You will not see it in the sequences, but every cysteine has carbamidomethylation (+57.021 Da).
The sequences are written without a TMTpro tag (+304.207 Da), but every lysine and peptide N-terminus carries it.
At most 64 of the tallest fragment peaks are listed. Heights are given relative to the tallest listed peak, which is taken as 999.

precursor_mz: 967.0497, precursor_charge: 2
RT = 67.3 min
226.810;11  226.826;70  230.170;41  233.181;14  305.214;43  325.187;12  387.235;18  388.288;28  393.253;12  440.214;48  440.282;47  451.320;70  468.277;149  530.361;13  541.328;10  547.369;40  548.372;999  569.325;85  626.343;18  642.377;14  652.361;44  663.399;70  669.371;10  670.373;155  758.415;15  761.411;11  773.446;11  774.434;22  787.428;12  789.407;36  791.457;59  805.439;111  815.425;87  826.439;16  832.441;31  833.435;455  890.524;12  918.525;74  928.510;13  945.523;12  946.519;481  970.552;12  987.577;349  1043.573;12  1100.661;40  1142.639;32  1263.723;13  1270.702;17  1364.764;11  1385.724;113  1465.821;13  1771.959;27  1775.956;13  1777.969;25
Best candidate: YTTYIPVQDPK
Estimated confidence: firm, 99%
Modifications: only the fixed ones
Monoisotopic mass: 1932.0854 Da
Matched intensity: 89%
Cleavages seen: 10 of 10
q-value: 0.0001
Observed mass: 1932.085 Da
Residues the ladder does not order: none
Explained peaks: 451.320 is y1+, 548.372 is y2+, 663.399 is y3+, 791.457 is y4+, 890.524 is y5+, 987.577 is y6+, 1100.661 is y7+, 1263.723 is y8+, 1364.764 is y9+, 1465.821 is y10+, 468.277 is b1+, 569.325 is b2+, 670.373 is b3+, 833.435 is b4+, 946.519 is b5+, 1043.573 is b6+, 1142.639 is b7+, 1270.702 is b8+, 1385.724 is b9+, 530.361 is y2-H2O+, 773.446 is y4-H2O+, 774.434 is y4-NH3+, 970.552 is y6-NH3+, 652.361 is b3-H2O+, 815.425 is b4-H2O+, 928.510 is b5-H2O+, 440.282 is a1+, 541.328 is a2+, 642.377 is a3+, 805.439 is a4+, 918.525 is a5+, 325.187 is int. PVQ, 440.214 is int. PVQD, 305.214 is cleaved tag

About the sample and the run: Proteolysis was carried out with trypsin. Spectrometer: Orbitrap Fusion Lumos.